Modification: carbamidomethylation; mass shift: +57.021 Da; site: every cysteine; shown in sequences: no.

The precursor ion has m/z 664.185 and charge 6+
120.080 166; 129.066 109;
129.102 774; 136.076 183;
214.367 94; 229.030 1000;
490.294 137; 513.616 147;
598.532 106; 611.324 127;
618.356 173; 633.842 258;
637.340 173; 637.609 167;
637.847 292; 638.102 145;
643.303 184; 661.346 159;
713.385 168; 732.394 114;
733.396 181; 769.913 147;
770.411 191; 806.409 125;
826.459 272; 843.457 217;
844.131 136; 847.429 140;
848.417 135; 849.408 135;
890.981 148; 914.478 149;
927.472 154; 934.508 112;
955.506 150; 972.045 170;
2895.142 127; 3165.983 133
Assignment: KKLDPAQSASRENLLEEQGSIALRQEQIDNQTRIT [90%]
Molecular formula: C166H283N53O60 | Species: Homo sapiens | Precursor neutral mass: 3979.066 Da | Order not shown by the fragments: L3-N13, Q18-I21, A22-I28, T32-T35
Ions assigned:
120.080 166 "?"; 129.066 109 "?";
129.102 774 "b2(2+)"; 136.076 183 "?";
214.367 94 "?"; 229.030 1000 "?";
490.294 137 "y4"; 513.616 147 "b14(3+)";
598.532 106 "?"; 611.324 127 "?";
618.356 173 "y5"; 633.842 258 "?";
637.340 173 "b17(3+)"; 637.609 167 "?";
637.847 292 "?"; 638.102 145 "?";
643.303 184 "?"; 661.346 159 "p-NH3(6+)";
713.385 168 "b13(2+)"; 732.394 114 "y6";
733.396 181 "?"; 769.913 147 "b14(2+)";
770.411 191 "b14(2+)+i"; 806.409 125 "?";
826.459 272 "b15(2+)"; 843.457 217 "y14(2+)";
844.131 136 "?"; 847.429 140 "y7";
848.417 135 "?"; 849.408 135 "?";
890.981 148 "b16(2+)"; 914.478 149 "?";
927.472 154 "?"; 934.508 112 "y16-H2O(2+)";
955.506 150 "b17(2+)"; 972.045 170 "?";
2895.142 127 "?"; 3165.983 133 "?"

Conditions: The sample originates from Homo sapiens. Sample conditions: material: frontal cortex; clinical group: Alzheimer's disease. The proteins had been digested by Lys-N. Setup: Orbitrap Eclipse, HCD.